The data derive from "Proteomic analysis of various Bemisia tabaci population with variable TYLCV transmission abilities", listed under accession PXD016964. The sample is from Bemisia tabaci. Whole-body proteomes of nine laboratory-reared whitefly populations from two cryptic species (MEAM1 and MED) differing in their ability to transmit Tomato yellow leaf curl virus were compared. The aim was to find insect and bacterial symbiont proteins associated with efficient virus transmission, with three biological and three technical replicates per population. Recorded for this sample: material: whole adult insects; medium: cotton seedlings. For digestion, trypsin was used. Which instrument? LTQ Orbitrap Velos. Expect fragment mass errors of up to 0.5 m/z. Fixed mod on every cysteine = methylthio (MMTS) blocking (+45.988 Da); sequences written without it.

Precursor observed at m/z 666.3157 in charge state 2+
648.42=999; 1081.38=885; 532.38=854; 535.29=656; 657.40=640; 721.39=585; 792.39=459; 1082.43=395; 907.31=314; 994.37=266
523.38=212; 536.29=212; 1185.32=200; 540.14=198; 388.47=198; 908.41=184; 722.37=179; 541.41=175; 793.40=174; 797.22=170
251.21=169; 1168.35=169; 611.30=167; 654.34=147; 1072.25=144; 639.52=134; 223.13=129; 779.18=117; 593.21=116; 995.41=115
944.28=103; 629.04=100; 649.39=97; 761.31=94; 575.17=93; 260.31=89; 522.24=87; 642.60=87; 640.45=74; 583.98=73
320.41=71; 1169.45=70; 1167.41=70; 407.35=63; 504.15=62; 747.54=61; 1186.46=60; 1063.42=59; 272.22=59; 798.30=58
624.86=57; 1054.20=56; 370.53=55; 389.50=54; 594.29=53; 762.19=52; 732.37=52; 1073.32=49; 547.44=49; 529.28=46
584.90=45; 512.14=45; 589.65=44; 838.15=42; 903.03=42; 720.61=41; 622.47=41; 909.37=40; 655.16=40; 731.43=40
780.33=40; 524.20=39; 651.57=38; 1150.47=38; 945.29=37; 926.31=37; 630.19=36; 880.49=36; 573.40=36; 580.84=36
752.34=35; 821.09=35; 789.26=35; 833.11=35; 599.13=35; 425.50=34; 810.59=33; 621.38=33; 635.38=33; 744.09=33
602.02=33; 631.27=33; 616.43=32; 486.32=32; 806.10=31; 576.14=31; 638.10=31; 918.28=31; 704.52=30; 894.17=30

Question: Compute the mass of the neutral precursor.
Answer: 1330.617 Da, the result of (m/z minus 1.00728) times 2.

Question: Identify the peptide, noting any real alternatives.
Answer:
- YSSSDAWFQIK | 99%

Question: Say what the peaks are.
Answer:
m/z 1081.38: y9
m/z 532.38: y9-H2O++
m/z 535.29: y4
m/z 657.40: precursor-H2O++
m/z 721.39: y5
m/z 792.39: y6
m/z 1082.43: y9 iso1
m/z 907.31: y7
m/z 994.37: y8
m/z 536.29: y4 iso1
m/z 1185.32: b10
m/z 540.14: b5
m/z 908.41: y7 iso1
m/z 722.37: y5 iso1
m/z 541.41: y9++
m/z 793.40: y6 iso1
m/z 797.22: b7
m/z 251.21: b2
m/z 1168.35: y10 or b10-NH3
m/z 611.30: b6
m/z 1072.25: b9
m/z 223.13: a2
m/z 779.18: b7-H2O
m/z 593.21: b6-H2O
m/z 995.41: y8 iso1
m/z 944.28: b8
m/z 260.31: y2
m/z 522.24: b5-H2O
m/z 1167.41: b10-H2O
m/z 1186.46: b10 iso1
m/z 1063.42: y9-H2O
m/z 798.30: b7 iso1
m/z 594.29: b6-H2O iso1
m/z 1073.32: b9 iso1
m/z 780.33: b7-H2O iso1
m/z 1150.47: y10-H2O
m/z 945.29: b8 iso1
m/z 926.31: b8-H2O

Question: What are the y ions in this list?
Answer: y2, y4, y5, y6, y7, y8 and y9.